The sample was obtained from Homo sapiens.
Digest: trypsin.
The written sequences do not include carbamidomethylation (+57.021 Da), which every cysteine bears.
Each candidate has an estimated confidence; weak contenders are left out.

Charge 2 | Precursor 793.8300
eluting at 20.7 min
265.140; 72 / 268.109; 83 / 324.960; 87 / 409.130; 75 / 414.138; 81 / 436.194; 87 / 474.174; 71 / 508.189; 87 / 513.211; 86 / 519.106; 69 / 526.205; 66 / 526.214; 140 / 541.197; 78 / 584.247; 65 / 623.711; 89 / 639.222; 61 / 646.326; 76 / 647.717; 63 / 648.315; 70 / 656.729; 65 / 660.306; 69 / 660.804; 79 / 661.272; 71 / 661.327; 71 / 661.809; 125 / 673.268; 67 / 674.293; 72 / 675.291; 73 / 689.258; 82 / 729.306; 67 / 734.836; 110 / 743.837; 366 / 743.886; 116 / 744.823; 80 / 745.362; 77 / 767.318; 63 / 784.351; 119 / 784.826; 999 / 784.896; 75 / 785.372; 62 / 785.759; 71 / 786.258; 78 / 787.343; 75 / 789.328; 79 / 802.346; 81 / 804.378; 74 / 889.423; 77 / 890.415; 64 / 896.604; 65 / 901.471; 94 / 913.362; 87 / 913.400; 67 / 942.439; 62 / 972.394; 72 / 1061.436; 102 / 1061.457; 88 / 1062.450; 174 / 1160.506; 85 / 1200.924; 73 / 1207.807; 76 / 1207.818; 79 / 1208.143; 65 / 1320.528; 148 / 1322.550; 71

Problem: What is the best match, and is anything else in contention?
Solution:
#1 EHCVCVQGNY(ph)IK (99%)

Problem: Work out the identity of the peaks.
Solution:
409.130 b3-H2O+
508.189 b4-H2O+
526.205 b4+
674.293 y5+
729.306 y11++
784.826 parent-H2O++
802.346 y6+
913.362 b7+
1061.457 y8+
1160.506 y9+
1320.528 y10+

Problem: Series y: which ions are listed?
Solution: y5, y6, y8, y9, y10 and y11.